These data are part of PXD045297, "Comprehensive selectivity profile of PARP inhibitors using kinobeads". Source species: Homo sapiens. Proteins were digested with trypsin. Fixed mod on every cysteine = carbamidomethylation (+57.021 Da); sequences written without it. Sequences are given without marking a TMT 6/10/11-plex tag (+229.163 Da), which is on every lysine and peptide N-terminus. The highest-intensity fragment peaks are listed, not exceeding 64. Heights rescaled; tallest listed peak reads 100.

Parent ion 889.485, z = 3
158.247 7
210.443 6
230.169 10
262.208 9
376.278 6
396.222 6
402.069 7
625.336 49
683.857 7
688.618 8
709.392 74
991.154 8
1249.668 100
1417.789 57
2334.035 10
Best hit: KSSEELRETHSLWEALHR (weak)
Peaks accounted for: 1249.668: y10, 709.392: b8++, 1417.789: b8, 625.336: y5, 230.169: cleaved tag